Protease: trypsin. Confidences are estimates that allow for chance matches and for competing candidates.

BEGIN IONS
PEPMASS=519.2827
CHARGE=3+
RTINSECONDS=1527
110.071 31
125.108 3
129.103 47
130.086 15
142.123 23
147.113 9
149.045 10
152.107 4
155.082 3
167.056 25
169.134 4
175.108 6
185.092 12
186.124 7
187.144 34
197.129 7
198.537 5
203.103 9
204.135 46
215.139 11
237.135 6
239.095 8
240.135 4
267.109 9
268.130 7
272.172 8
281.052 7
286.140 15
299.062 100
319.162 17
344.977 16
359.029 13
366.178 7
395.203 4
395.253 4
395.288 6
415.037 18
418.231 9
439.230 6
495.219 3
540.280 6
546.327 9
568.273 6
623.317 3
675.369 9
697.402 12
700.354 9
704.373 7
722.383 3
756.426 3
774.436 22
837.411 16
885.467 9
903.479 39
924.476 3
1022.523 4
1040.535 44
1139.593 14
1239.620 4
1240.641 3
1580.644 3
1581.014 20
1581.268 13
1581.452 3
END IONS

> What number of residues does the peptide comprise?
Number of residues: 14.

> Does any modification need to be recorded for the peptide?
Negative.

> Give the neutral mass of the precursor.
In daltons, 1554.826, from (m/z − 1.00728) × 3.

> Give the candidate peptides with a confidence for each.
ITTTVHEVEKVDGK
Estimated confidence: secure

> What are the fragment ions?
110.07 -> Imm-H | 129.10 -> y1-18 | 130.09 -> y1-17 | 147.11 -> y1 | 186.12 -> y2-18 | 187.14 -> a2 | 197.13 -> b2-18 | 204.14 -> y2 | 215.14 -> b2 | 319.16 -> y3 | 366.18 -> int(VHE) | 418.23 -> y4 | 439.23 -> int(TTVH) | 495.22 -> int(HEVE) | 546.33 -> y5 | 675.37 -> y6 | 756.43 -> y7-18 | 774.44 -> y7 | 885.47 -> y8-18 | 903.48 -> y8 | 1022.52 -> y9-18 | 1040.54 -> y9

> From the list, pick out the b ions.
b2.

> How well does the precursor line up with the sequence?
The error is +0.6 ppm relative to the theoretical m/z of 519.2824.

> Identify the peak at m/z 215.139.
m/z 215.139 is labelled b2, which refers to the first 2 residues (IT), charge 1+.

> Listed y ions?
y1, y2, y3, y4, y5, y6, y7, y8 and y9.